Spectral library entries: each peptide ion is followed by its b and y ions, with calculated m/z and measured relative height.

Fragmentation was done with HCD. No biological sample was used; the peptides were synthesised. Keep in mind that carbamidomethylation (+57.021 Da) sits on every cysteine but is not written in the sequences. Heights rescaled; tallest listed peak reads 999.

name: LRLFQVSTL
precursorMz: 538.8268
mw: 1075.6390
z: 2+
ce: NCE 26
mz_values: [132.102, 233.150, 270.192, 320.182, 329.705, 379.240, 383.277, 419.250, 422.756, 473.279, 530.345, 547.309, 658.404, 757.472, 807.461, 844.504, 945.552, 963.562]
intensity_values: [210, 579, 47, 148, 178, 143, 28, 30, 105, 34, 112, 18, 483, 999, 9, 667, 341, 11]
ion: ["y1", "y2", "b2", "y3", "b5^2", "b6^2", "b3", "y4", "b7^2", "b8^2", "b4", "y5", "b5", "b6", "y7", "b7", "b8", "y8"]

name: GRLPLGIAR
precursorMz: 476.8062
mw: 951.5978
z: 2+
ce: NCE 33
mz_values: [175.119, 214.130, 246.156, 297.690, 313.703, 327.214, 354.232, 359.240, 370.245, 389.750, 416.262, 448.295, 529.346, 537.351, 594.372, 626.398, 707.456, 739.482, 778.493]
intensity_values: [702, 428, 67, 38, 386, 125, 30, 29, 83, 14, 231, 48, 163, 73, 355, 999, 251, 420, 196]
ion: ["y1", "b2", "y2", "b6^2", "y6^2", "b3", "b7^2", "y3", "y7^2", "b8^2", "y4", "y8^2", "y5", "b5", "b6", "y6", "b7", "y7", "b8"]

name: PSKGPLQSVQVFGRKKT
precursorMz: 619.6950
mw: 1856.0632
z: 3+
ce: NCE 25
mz_values: [120.066, 157.097, 185.092, 248.160, 313.187, 370.208, 447.756, 482.290, 511.785, 531.825, 561.319, 575.341, 580.345, 589.378, 708.404, 736.446, 744.438, 772.949, 805.462, 835.515, 836.996, 880.513, 894.504, 963.573]
intensity_values: [165, 110, 177, 112, 204, 136, 110, 98, 126, 76, 52, 59, 999, 143, 89, 260, 289, 988, 184, 170, 314, 300, 190, 220]
ion: ["y1", "b3^2", "b2", "y2", "b3", "b4", "b9^2", "y8^2", "b10^2", "y9^2", "b11^2", "y10^2", "b6", "y5", "b7", "y6", "y13^2", "y14^2", "b15^2", "y7", "y15^2", "y16^2", "b9", "y8"]

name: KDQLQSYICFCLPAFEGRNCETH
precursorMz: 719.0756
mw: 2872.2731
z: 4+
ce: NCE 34
mz_values: [156.077, 244.129, 257.124, 350.685, 372.188, 432.217, 437.185, 439.860, 485.272, 501.707, 575.241, 610.759, 613.330, 659.286, 700.362, 715.828, 795.843, 863.426, 869.377, 873.363, 949.393, 976.510, 1002.406, 1136.541, 1149.474, 1220.511, 1317.564]
intensity_values: [696, 50, 209, 48, 50, 17, 30, 82, 75, 17, 102, 121, 96, 999, 158, 169, 142, 270, 92, 111, 64, 177, 71, 64, 61, 43, 223]
ion: ["y1", "b2", "y2", "b6^2", "b3", "b7^2", "y7^2", "y11^3", "b4", "y8^2", "y9^2", "y10^2", "b5", "y11^2", "b6", "y12^2", "y13^2", "b7", "y14^2", "y7", "y15^2", "b8", "y8", "b9", "y9", "y10", "y11"]

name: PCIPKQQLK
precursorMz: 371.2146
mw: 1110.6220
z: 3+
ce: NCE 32
mz_values: [147.113, 258.091, 258.661, 260.197, 298.665, 322.708, 371.175, 388.255, 426.723, 427.777, 468.228, 483.266, 507.792, 516.314, 644.409, 741.462, 852.440]
intensity_values: [386, 999, 17, 172, 22, 36, 522, 94, 56, 37, 139, 33, 117, 300, 130, 681, 18]
ion: ["y1", "b2", "y4^2", "y2", "b5^2", "y5^2", "b3", "y3", "b7^2", "y7^2", "b4", "b8^2", "y8^2", "y4", "y5", "y6", "b7"]

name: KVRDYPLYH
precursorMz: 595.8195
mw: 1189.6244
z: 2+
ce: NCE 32
mz_values: [156.077, 319.140, 331.685, 380.211, 384.272, 432.224, 436.753, 499.299, 518.285, 529.277, 531.772, 662.362, 692.340, 759.415, 872.499, 963.468, 1035.562, 1062.537]
intensity_values: [999, 264, 14, 51, 19, 14, 68, 92, 61, 40, 10, 81, 34, 23, 363, 15, 605, 8]
ion: ["y1", "y2", "b5^2", "b6^2", "b3", "y3", "b7^2", "b4", "b8^2", "y4", "y8^2", "b5", "y5", "b6", "b7", "y7", "b8", "y8"]

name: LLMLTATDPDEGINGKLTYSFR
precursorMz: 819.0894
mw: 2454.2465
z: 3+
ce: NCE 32
mz_values: [175.119, 227.175, 358.216, 409.219, 572.283, 628.343, 673.330, 692.865, 786.414, 798.904, 856.418, 906.942, 942.460, 971.531, 992.984, 1049.526, 1085.574, 1115.046, 1255.679, 1384.722, 1596.802]
intensity_values: [79, 910, 307, 95, 74, 46, 156, 175, 179, 999, 148, 219, 189, 155, 246, 121, 281, 45, 197, 87, 186]
ion: ["y1", "b2", "b3", "y3", "y4", "y11^2", "y5", "y12^2", "y6", "y14^2", "y15^2", "y16^2", "y17^2", "y8", "y18^2", "y19^2", "y9", "y20^2", "y11", "y12", "y14"]

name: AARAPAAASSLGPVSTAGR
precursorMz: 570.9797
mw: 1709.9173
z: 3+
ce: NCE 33
mz_values: [143.081, 175.119, 232.140, 303.178, 305.177, 340.696, 344.193, 370.220, 372.704, 384.212, 404.225, 427.728, 491.257, 512.780, 538.310, 590.326, 609.347, 687.378, 744.400, 767.416, 854.448, 857.484, 944.516, 967.532, 1024.553]
intensity_values: [21, 123, 20, 46, 20, 13, 357, 26, 99, 139, 128, 121, 564, 33, 23, 180, 34, 920, 999, 226, 414, 94, 62, 96, 196]
ion: ["b2", "y1", "y2", "y3", "b7^2", "b8^2", "y7^2", "b4", "y8^2", "b9^2", "y4", "b10^2", "y5", "b12^2", "b6", "y6", "b7", "y7", "y8", "b9", "b10", "y9", "y10", "b11", "b12"]

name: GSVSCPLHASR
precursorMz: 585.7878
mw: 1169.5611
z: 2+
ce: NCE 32
mz_values: [175.119, 244.129, 262.151, 331.161, 333.188, 340.696, 420.711, 464.227, 470.247, 513.761, 583.331, 680.384, 840.414, 927.447]
intensity_values: [201, 74, 66, 159, 183, 142, 123, 161, 183, 85, 91, 999, 256, 504]
ion: ["y1", "b3", "y2", "b4", "y3", "y6^2", "y7^2", "y8^2", "y4", "y9^2", "y5", "y6", "y7", "y8"]

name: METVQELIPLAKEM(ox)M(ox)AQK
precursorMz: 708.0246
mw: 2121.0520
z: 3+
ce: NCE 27
mz_values: [147.113, 261.090, 275.171, 362.138, 449.212, 461.206, 484.731, 541.273, 589.265, 589.799, 640.279, 646.341, 677.376, 702.883, 718.308, 767.404, 769.322, 831.434, 880.968, 897.417, 924.451, 931.492, 944.476, 968.454, 996.013, 1081.538, 1178.591, 1291.675]
intensity_values: [98, 574, 29, 339, 19, 72, 24, 23, 35, 703, 17, 166, 15, 247, 51, 439, 47, 999, 287, 42, 23, 737, 37, 49, 178, 21, 466, 45]
ion: ["y1", "b2", "y2", "b3", "y7^2", "b4", "y8^2", "y9^2", "b5", "y10^2", "y5", "y11^2", "b12^2", "y12^2", "b6", "y13^2", "y6", "y14^2", "y15^2", "y7", "b16^2", "y16^2", "b8", "y8", "y17^2", "y9", "y10", "y11"]

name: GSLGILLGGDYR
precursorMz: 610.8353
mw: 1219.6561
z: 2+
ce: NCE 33
mz_values: [145.061, 175.119, 258.145, 315.166, 338.182, 340.672, 397.214, 428.250, 453.209, 510.231, 541.334, 567.252, 654.419, 680.336, 711.440, 793.420, 906.504, 963.526, 1076.610]
intensity_values: [24, 79, 74, 432, 999, 5, 7, 175, 19, 110, 79, 898, 17, 680, 2, 869, 119, 279, 14]
ion: ["b2", "y1", "b3", "b4", "y2", "y6^2", "y7^2", "b5", "y3", "y4", "b6", "y5", "b7", "y6", "b8", "y7", "y8", "y9", "y10"]

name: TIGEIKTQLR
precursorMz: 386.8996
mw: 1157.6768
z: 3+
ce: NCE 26
mz_values: [175.119, 215.139, 272.160, 288.203, 323.206, 379.748, 401.203, 416.262, 444.269, 472.780, 517.309, 529.322, 645.404, 758.488, 944.552]
intensity_values: [36, 85, 13, 19, 81, 197, 2, 43, 18, 999, 367, 104, 257, 87, 5]
ion: ["y1", "b2", "b3", "y2", "y5^2", "y6^2", "b4", "y3", "y7^2", "y8^2", "y4", "y9^2", "y5", "y6", "y8"]